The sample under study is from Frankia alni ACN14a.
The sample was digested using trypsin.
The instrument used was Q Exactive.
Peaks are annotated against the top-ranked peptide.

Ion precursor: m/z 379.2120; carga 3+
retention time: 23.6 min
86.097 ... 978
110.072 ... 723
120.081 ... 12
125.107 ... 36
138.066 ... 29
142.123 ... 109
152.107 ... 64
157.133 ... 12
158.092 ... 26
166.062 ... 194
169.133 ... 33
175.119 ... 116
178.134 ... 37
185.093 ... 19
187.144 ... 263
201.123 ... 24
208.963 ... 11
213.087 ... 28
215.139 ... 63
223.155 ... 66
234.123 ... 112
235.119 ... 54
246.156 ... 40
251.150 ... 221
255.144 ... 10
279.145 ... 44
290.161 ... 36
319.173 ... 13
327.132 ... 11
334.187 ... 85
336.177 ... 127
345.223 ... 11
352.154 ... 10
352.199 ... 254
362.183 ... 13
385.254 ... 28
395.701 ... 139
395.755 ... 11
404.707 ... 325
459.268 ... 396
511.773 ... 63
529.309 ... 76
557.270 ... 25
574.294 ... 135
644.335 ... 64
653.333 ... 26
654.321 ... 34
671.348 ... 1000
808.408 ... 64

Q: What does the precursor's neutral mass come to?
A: Using (m/z − 1.00728) × 3, the mass is 1134.614 Da.

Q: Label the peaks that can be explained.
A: 175.119 -> y1, 246.156 -> y2, 345.223 -> y3, 459.268 -> y5, 574.294 -> y6, 671.348 -> y7, 336.177 -> y7²⁺, 808.408 -> y8, 404.707 -> y8²⁺, 511.773 -> y10²⁺, 215.139 -> b2, 158.092 -> y1-NH3, 557.270 -> y6-NH3, 653.333 -> y7-H2O, 654.321 -> y7-NH3, 395.701 -> y8-H2O²⁺, 187.144 -> a2, 185.093 -> PD-CO internal, 213.087 -> PD internal, 223.155 -> IH-CO internal, 235.119 -> HP internal, 251.150 -> IH internal, 327.132 -> PDGG internal, 334.187 -> TIH-H2O internal, 352.199 -> TIH internal, 86.097 -> L/I immonium, 110.072 -> H immonium

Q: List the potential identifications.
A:
  LTIHPDGGVAR 99%

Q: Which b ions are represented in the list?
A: b2.

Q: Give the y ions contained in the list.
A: y1, y2, y3, y5, y6, y7, y8 and y10.

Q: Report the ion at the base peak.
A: m/z 671.348 is due to y7, that is, the last 7 residues (PDGGVAR), charge 1+.

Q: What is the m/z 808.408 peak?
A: The ion observed at m/z 808.408 is y8. It represents the last 8 residues (HPDGGVAR), charge 1+.